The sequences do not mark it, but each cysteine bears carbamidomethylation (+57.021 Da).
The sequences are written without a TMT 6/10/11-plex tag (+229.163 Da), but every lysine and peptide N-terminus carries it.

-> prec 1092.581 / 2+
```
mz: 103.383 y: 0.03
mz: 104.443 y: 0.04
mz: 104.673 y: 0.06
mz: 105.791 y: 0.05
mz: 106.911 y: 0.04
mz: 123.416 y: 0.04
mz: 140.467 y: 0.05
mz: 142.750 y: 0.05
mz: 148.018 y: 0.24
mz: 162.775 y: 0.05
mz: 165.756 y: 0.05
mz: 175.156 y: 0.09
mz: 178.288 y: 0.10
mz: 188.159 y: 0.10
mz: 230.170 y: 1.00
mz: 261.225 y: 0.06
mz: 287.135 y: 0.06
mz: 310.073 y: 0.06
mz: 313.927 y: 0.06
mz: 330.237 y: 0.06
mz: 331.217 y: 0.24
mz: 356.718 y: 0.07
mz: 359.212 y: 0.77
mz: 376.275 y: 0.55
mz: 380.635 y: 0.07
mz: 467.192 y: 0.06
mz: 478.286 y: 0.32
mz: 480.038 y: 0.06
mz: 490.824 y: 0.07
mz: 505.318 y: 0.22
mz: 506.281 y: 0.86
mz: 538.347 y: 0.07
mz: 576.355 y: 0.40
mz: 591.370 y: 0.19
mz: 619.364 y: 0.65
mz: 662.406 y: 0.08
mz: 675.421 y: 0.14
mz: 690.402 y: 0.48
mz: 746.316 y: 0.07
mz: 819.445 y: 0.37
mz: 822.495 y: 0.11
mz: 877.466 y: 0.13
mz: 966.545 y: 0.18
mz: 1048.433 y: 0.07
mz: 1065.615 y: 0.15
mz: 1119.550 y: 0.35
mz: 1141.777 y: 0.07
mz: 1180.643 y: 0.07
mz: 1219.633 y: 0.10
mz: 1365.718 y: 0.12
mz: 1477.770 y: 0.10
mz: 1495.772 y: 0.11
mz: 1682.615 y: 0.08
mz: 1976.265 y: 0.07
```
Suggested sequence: EFLAEGQDVGSFVAEK
Chance of being right: 0.99
Other candidates: -
Chemical formula: C93[13C]8H156N20[15N]2O31 | Monoisotopic mass: 2183.1516 Da | Explained intensity: 74% | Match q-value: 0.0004 | Taxon: Mus musculus | Stretches of unproven order: G6-Q7, G10-S11
Assigned peaks:
```
mz: 103.383 y: 0.03 ann: n/a
mz: 104.443 y: 0.04 ann: n/a
mz: 104.673 y: 0.06 ann: n/a
mz: 105.791 y: 0.05 ann: n/a
mz: 106.911 y: 0.04 ann: n/a
mz: 123.416 y: 0.04 ann: n/a
mz: 140.467 y: 0.05 ann: n/a
mz: 142.750 y: 0.05 ann: n/a
mz: 148.018 y: 0.24 ann: n/a
mz: 162.775 y: 0.05 ann: n/a
mz: 165.756 y: 0.05 ann: n/a
mz: 175.156 y: 0.09 ann: n/a
mz: 178.288 y: 0.10 ann: n/a
mz: 188.159 y: 0.10 ann: n/a
mz: 230.170 y: 1.00 ann: whole tag
mz: 261.225 y: 0.06 ann: n/a
mz: 287.135 y: 0.06 ann: n/a
mz: 310.073 y: 0.06 ann: n/a
mz: 313.927 y: 0.06 ann: n/a
mz: 330.237 y: 0.06 ann: n/a
mz: 331.217 y: 0.24 ann: a1
mz: 356.718 y: 0.07 ann: n/a
mz: 359.212 y: 0.77 ann: b1
mz: 376.275 y: 0.55 ann: y1
mz: 380.635 y: 0.07 ann: n/a
mz: 467.192 y: 0.06 ann: n/a
mz: 478.286 y: 0.32 ann: a2
mz: 480.038 y: 0.06 ann: n/a
mz: 490.824 y: 0.07 ann: n/a
mz: 505.318 y: 0.22 ann: y2
mz: 506.281 y: 0.86 ann: b2
mz: 538.347 y: 0.07 ann: n/a
mz: 576.355 y: 0.40 ann: y3
mz: 591.370 y: 0.19 ann: a3
mz: 619.364 y: 0.65 ann: b3
mz: 662.406 y: 0.08 ann: a4
mz: 675.421 y: 0.14 ann: y4
mz: 690.402 y: 0.48 ann: b4
mz: 746.316 y: 0.07 ann: n/a
mz: 819.445 y: 0.37 ann: b5
mz: 822.495 y: 0.11 ann: y5
mz: 877.466 y: 0.13 ann: n/a
mz: 966.545 y: 0.18 ann: y7
mz: 1048.433 y: 0.07 ann: n/a
mz: 1065.615 y: 0.15 ann: y8
mz: 1119.550 y: 0.35 ann: b8
mz: 1141.777 y: 0.07 ann: n/a
mz: 1180.643 y: 0.07 ann: y9
mz: 1219.633 y: 0.10 ann: n/a
mz: 1365.718 y: 0.12 ann: y11
mz: 1477.770 y: 0.10 ann: n/a
mz: 1495.772 y: 0.11 ann: n/a
mz: 1682.615 y: 0.08 ann: n/a
mz: 1976.265 y: 0.07 ann: n/a
```

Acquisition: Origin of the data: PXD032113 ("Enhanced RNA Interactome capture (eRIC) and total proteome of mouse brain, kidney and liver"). The sample derives from Mus musculus. Conditions of this sample: strain: C57BL/6J; genotype: wild type. The peptides result from digestion with trypsin. Instrument of acquisition: Orbitrap Fusion Lumos.